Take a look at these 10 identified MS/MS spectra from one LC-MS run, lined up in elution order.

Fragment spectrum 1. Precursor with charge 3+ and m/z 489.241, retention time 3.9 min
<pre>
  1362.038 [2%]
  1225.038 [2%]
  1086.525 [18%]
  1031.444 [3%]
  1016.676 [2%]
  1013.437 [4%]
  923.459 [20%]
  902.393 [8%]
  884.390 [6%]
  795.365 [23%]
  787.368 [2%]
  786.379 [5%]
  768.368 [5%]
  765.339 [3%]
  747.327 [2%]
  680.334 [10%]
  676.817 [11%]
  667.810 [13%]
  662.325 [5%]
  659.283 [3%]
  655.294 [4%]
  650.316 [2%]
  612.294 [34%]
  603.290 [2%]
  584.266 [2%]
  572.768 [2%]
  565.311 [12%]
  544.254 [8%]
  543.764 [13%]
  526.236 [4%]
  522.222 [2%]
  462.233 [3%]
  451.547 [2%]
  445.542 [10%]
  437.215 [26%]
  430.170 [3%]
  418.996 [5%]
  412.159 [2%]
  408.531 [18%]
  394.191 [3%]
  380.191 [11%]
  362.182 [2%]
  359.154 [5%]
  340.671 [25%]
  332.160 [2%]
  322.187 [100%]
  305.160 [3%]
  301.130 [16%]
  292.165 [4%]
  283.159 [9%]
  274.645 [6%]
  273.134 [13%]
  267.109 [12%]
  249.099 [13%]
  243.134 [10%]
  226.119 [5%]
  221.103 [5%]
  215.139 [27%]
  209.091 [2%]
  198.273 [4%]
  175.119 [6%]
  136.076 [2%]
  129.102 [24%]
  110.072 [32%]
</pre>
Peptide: IEHYKDDKDFR (0.99)
Fragment assignments:
175.119 y1
322.187 y2
437.215 y3
565.311 y4
283.159 y4 2+
680.334 y5
340.671 y5 2+
795.365 y6
923.459 y7
462.233 y7 2+
1086.525 y8
543.764 y8 2+
612.294 y9 2+
408.531 y9 3+
676.817 y10 2+
451.547 y10 3+
243.134 b2
380.191 b3
786.379 b6
572.768 b9 2+
305.160 y2-NH3
274.645 y4-NH3 2+
662.325 y5-H2O
332.160 y5-NH3 2+
603.290 y9-H2O 2+
667.810 y10-H2O 2+
362.182 b3-H2O
768.368 b6-H2O
215.139 a2
249.099 int. EH-H2O
267.109 int. EH
273.134 int. HY-CO
292.165 int. YK
301.130 int. HY
359.154 int. KDD
412.159 int. EHY-H2O
430.170 int. EHY
522.222 int. YKDD
544.254 int. HYKD
110.072 imm. H
136.076 imm. Y

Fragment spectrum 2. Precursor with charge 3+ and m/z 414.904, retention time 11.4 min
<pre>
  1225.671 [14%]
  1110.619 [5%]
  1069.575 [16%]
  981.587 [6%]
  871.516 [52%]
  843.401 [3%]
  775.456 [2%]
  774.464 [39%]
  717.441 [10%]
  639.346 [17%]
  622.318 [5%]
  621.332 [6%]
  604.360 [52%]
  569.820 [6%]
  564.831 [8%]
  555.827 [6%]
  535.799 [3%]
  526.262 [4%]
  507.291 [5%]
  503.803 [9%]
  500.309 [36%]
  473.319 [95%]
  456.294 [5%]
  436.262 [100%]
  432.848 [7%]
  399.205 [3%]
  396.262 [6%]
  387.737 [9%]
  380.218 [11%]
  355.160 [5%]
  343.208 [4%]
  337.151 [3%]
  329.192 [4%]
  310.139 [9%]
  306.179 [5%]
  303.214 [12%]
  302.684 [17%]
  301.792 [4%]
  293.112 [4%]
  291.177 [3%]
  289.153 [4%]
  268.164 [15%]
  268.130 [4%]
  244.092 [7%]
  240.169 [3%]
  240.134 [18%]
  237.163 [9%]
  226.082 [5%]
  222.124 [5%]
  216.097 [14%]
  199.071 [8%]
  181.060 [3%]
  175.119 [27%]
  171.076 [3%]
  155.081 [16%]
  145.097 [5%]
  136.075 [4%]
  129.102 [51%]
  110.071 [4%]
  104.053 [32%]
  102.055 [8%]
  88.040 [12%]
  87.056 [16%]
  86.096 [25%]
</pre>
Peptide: NEKPGLMGLKR (0.99)
Fragment assignments:
175.119 y1
303.214 y2
473.319 y4
237.163 y4 2+
604.360 y5
302.684 y5 2+
717.441 y6
774.464 y7
387.737 y7 2+
871.516 y8
436.262 y8 2+
291.177 y8 3+
500.309 y9 2+
564.831 y10 2+
244.092 b2
526.262 b5
639.346 b6
456.294 y4-NH3
555.827 y10-H2O 2+
226.082 b2-H2O
355.160 b3-NH3
621.332 b6-H2O
622.318 b6-NH3
87.056 a1
216.097 a2
155.081 int. PG
268.164 int. PGL
396.262 int. KPGL
399.205 int. PGLM
86.096 imm. L/I
102.055 imm. E
104.053 imm. M

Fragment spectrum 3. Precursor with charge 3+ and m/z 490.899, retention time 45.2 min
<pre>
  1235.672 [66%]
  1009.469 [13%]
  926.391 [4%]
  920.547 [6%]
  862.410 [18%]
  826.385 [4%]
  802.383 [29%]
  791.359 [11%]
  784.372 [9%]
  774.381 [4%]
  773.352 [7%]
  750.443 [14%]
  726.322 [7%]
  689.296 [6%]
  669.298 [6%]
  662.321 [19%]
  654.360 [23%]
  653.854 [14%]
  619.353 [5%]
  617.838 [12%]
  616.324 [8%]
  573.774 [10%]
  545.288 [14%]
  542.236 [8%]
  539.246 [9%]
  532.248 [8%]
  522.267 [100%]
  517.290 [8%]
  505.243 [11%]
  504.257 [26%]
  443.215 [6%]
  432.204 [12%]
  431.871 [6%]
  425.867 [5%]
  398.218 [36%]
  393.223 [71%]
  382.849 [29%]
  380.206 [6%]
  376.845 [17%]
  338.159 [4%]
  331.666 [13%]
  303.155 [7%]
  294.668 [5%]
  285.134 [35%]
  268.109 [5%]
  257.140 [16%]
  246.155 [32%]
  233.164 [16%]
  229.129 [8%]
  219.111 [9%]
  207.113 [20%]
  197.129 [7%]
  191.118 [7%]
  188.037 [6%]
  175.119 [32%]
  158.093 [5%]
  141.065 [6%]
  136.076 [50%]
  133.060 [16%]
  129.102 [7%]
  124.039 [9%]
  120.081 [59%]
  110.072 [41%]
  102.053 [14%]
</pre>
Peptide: LFHFAEGM[+15.9949]EFAR (0.99)
Fragment assignments:
175.119 y1
246.155 y2
393.223 y3
522.267 y4
669.298 y5
726.322 y6
926.391 y8
398.218 b3
545.288 b4
616.324 b5
802.383 b7
158.093 y1-NH3
229.129 y2-NH3
504.257 y4-H2O
505.243 y4-NH3
662.321 y6-CH4SO
1009.469 y9-CH4SO
380.206 b3-H2O
784.372 b7-H2O
233.164 a2
517.290 a4
191.118 int. FA-CO
219.111 int. FA
257.140 int. FH-CO
285.134 int. FH
432.204 int. FHF
110.072 imm. H
120.081 imm. F

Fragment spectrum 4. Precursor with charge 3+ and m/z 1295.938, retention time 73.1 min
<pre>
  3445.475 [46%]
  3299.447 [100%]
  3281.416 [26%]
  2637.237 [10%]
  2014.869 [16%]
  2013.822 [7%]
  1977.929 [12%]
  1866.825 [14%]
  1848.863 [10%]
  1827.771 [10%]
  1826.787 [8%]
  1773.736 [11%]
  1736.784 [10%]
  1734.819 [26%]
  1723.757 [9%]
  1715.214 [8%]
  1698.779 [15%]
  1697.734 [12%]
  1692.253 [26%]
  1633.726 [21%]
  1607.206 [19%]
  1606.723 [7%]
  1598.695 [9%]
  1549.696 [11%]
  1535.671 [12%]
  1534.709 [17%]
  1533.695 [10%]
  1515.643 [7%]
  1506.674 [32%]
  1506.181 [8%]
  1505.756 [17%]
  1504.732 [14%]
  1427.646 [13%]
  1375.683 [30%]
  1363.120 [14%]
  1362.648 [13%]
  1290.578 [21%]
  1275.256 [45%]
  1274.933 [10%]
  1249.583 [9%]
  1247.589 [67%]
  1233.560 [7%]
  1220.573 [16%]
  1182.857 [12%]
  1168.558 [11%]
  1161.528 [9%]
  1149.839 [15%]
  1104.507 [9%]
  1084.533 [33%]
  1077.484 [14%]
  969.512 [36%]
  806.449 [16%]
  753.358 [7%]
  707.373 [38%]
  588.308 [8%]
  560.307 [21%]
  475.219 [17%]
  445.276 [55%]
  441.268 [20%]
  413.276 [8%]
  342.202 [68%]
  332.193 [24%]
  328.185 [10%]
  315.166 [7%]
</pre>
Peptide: IDIVM[+15.9949]SNSGTESWDKTEEITEEKYDYVFDLNAK (0.90)
Fragment assignments:
332.193 y3
445.276 y4
560.307 y5
707.373 y6
806.449 y7
969.512 y8
1084.533 y9
1247.589 y10
1375.683 y11
1504.732 y12
1734.819 y14
3445.475 y29
342.202 b3
441.268 b4
588.308 b5
315.166 y3-NH3
3281.416 y28-NH3
413.276 a4
328.185 int. DIV
475.219 int. DIVM[+15.9949]

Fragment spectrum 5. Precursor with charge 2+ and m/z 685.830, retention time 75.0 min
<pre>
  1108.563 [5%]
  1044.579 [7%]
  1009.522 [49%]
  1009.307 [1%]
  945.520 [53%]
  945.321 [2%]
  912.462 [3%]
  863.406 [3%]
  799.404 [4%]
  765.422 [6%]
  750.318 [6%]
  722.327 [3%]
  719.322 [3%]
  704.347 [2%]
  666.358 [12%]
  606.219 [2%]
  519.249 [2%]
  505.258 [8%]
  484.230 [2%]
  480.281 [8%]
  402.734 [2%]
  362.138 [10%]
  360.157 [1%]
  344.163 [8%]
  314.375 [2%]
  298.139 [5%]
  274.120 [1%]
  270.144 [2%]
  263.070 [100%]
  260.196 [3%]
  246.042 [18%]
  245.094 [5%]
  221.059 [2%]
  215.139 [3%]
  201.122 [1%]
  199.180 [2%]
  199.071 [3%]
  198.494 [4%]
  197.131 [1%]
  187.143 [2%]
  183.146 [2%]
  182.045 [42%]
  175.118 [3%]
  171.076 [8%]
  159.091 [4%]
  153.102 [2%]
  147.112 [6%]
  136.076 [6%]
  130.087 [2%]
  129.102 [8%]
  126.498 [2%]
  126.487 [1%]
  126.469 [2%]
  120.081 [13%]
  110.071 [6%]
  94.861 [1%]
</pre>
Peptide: DM[+15.9949]VPM[+15.9949]VWGYIK (0.99)
Fragment assignments:
147.112 y1
260.196 y2
480.281 y4
666.358 y5
765.422 y6
912.462 y7
1009.522 y8
505.258 y8 2+
263.070 b2
362.138 b3
606.219 b5
129.102 y1-H2O
130.087 y1-NH3
945.520 y8-CH4SO
1044.579 y9-CH4SO
199.071 b2-CH4SO
298.139 b3-CH4SO
245.094 int. PM[+15.9949]
344.163 int. M[+15.9949]VP
136.076 imm. Y
159.091 imm. W

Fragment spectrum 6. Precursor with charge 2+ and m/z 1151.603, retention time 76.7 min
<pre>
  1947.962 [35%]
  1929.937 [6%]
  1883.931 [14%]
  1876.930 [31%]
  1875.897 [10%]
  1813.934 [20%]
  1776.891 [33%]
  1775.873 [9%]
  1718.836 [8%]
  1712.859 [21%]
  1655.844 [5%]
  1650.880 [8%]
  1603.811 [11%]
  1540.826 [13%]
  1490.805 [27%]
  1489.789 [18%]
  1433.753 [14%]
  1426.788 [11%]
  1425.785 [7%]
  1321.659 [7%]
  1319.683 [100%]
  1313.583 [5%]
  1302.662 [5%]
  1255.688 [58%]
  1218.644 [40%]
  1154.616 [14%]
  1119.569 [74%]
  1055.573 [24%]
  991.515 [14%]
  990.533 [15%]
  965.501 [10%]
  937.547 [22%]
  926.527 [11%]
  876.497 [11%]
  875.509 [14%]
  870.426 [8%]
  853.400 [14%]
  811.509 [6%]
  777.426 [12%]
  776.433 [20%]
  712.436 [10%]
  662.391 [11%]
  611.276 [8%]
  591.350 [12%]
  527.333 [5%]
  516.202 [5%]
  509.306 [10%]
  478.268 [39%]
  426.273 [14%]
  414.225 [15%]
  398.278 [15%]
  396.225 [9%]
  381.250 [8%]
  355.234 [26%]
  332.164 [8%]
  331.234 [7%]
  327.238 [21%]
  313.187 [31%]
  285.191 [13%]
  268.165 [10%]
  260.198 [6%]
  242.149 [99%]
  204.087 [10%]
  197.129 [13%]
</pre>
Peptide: GALIATGDNGITVEDVNAIM[+15.9949]AIK (0.99)
Fragment assignments:
260.198 y2
331.234 y3
478.268 y4
591.350 y5
662.391 y6
776.433 y7
875.509 y8
990.533 y9
1119.569 y10
1218.644 y11
1319.683 y12
1489.789 y14
1603.811 y15
1718.836 y16
1775.873 y17
1876.930 y18
1947.962 y19
242.149 b3
355.234 b4
426.273 b5
870.426 b10
712.436 y7-CH4SO
926.527 y9-CH4SO
1055.573 y10-CH4SO
1255.688 y12-CH4SO
1302.662 y12-NH3
1425.785 y14-CH4SO
1929.937 y19-H2O
509.306 b6-H2O
853.400 b10-NH3
965.501 b11-H2O
327.238 a4
398.278 a5
332.164 int. AIM[+15.9949]
1426.788 y14-CH4SO isotope

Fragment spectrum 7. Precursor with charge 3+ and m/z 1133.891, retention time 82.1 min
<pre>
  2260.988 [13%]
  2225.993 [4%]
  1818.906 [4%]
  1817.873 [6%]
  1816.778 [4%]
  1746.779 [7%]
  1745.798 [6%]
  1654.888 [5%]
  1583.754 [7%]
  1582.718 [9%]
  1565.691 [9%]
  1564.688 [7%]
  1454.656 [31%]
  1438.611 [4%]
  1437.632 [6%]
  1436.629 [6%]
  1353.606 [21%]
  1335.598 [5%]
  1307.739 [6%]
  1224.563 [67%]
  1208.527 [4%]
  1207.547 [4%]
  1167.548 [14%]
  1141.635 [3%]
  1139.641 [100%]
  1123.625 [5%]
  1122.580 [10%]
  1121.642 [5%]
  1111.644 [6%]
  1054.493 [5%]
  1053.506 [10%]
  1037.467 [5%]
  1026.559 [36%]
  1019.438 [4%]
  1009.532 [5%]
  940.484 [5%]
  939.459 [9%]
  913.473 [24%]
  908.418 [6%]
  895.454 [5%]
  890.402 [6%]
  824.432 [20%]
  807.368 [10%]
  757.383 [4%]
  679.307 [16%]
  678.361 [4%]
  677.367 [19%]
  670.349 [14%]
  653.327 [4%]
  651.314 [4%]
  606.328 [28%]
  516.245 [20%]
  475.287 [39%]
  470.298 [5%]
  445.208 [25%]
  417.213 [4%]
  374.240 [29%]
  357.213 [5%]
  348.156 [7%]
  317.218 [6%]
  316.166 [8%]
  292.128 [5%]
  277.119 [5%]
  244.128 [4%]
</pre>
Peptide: AKQENVSGVLLPAFEAYQTEGNNDFAMTGLGK (0.99)
Fragment assignments:
317.218 y3
374.240 y4
475.287 y5
606.328 y6
677.367 y7
824.432 y8
939.459 y9
1053.506 y10
1167.548 y11
1224.563 y12
1353.606 y13
1454.656 y14
1582.718 y15
670.349 b6
757.383 b7
913.473 b9
1026.559 b10
1139.641 b11
1307.739 b13
1654.888 b16
357.213 y4-NH3
1207.547 y12-NH3
1335.598 y13-H2O
1437.632 y14-NH3
1565.691 y15-NH3
653.327 b6-NH3
1009.532 b10-NH3
1111.644 a11
244.128 int. VSG
277.119 int. FE
292.128 int. YQ
316.166 int. PAF
348.156 int. AFE
445.208 int. PAFE
516.245 int. PAFEA
679.307 int. PAFEAY

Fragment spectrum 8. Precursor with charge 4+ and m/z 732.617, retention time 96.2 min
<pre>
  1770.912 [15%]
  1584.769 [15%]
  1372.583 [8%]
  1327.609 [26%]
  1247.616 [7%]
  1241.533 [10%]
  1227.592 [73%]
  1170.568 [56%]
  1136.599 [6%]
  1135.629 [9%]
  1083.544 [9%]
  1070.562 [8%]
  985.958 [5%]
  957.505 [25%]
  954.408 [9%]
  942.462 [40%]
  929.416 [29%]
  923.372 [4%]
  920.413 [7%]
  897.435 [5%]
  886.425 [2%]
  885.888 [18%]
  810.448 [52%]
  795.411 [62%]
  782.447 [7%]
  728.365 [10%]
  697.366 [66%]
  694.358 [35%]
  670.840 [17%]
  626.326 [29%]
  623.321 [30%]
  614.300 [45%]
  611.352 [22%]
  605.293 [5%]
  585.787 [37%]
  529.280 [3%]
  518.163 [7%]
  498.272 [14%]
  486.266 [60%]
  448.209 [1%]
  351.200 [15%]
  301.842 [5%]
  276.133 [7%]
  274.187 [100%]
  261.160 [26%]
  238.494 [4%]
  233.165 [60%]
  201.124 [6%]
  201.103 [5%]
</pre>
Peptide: IFPPGVFQALSGEEDLGPMFTAHPDVR (0.99)
Fragment assignments:
274.187 y2
486.266 y4
623.321 y5
694.358 y6
795.411 y7
942.462 y8
1170.568 y10
585.787 y10 2+
1227.592 y11
614.300 y11 2+
670.840 y12 2+
728.365 y13 2+
1584.769 y14
929.416 y17 2+
985.958 y18 2+
261.160 b2
611.352 b6
957.505 b9
1327.609 b25 2+
605.293 y11-H2O 2+
920.413 y17-H2O 2+
233.165 a2
201.124 int. LS
276.133 int. FQ
351.200 int. PPGV
498.272 int. PPGVF
626.326 int. PPGVFQ

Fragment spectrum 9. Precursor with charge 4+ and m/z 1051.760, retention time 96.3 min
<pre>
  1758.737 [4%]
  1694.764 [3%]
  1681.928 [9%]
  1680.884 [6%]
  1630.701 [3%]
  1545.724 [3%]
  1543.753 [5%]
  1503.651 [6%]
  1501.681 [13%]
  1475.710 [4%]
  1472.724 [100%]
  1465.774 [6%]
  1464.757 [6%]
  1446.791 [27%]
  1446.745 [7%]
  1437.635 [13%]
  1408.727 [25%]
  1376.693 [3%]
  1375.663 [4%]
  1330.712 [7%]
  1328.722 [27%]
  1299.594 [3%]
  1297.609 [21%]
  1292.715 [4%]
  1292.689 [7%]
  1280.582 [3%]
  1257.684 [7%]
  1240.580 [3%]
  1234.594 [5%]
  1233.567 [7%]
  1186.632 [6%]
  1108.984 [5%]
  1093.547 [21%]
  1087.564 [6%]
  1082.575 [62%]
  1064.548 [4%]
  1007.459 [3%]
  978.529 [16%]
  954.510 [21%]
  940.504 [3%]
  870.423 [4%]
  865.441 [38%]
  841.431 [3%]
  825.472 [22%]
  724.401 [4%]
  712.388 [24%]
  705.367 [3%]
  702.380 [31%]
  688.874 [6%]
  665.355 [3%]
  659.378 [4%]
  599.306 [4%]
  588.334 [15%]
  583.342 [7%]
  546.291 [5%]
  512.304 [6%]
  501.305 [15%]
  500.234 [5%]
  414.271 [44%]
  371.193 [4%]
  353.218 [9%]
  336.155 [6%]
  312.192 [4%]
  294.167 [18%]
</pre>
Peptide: VLLGEAEIEQPITAYIFTGQGSQEQGM[+15.9949]GM[+15.9949]DLYNSSPVAK (0.90)
Fragment assignments:
414.271 y4
501.305 y5
588.334 y6
702.380 y7
865.441 y8
978.529 y9
1093.547 y10
1240.580 y11
1297.609 y12
1501.681 y14
1758.737 y16
512.304 b5
583.342 b6
712.388 b7
825.472 b8
954.510 b9
1082.575 b10
1292.715 b12
1280.582 y12-NH3
1694.764 y16-CH4SO
1064.548 b10-H2O
1446.791 b14-H2O
312.192 int. PIT
336.155 int. TAY
371.193 int. IEQ
500.234 int. EIEQ
546.291 int. PITAY
659.378 int. PITAYI

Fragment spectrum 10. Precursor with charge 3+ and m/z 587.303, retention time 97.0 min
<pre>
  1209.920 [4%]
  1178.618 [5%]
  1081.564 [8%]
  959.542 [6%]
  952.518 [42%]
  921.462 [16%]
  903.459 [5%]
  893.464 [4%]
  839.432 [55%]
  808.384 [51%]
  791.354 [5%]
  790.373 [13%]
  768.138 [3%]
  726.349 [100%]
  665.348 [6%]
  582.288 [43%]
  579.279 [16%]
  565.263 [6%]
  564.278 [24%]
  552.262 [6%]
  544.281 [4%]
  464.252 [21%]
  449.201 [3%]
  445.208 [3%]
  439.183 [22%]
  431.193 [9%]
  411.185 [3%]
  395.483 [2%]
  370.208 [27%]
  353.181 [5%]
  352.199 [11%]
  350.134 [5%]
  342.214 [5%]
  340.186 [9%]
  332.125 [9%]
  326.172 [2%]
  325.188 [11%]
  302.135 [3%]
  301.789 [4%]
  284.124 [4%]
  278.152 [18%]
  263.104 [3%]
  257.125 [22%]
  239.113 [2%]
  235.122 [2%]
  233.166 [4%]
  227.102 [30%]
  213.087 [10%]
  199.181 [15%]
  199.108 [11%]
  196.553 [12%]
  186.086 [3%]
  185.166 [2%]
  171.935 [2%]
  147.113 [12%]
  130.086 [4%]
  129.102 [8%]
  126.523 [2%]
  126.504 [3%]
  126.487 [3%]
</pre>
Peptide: QGALPDPELIFDSVMK (0.99)
Fragment assignments:
147.113 y1
278.152 y2
464.252 y4
579.279 y5
726.349 y6
839.432 y7
952.518 y8
1081.564 y9
1178.618 y10
186.086 b2
257.125 b3
370.208 b4
582.288 b6
808.384 b8
921.462 b9
129.102 y1-H2O
130.086 y1-NH3
239.113 b3-H2O
352.199 b4-H2O
353.181 b4-NH3
564.278 b6-H2O
565.263 b6-NH3
790.373 b8-H2O
791.354 b8-NH3
903.459 b9-H2O
342.214 a4
199.108 int. PE-CO
213.087 int. PD
227.102 int. PE
263.104 int. FD
284.124 int. DSV-H2O
302.135 int. DSV
326.172 int. LPD
332.125 int. FDS-H2O
340.186 int. PEL
350.134 int. FDS
439.183 int. PDPE
449.201 int. FDSV
552.262 int. PDPEL
665.348 int. PDPELI

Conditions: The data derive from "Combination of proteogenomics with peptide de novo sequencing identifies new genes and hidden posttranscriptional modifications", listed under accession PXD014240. Taxonomy: Sordaria macrospora. Experimental condition: strain: R19027 (wild type); genotype: wild type; genome: PRJNA391581; material: mycelium; time: 7 days; medium: BMM liquid medium; method: trypsin digestion, pH 8. The digesting enzyme was trypsin.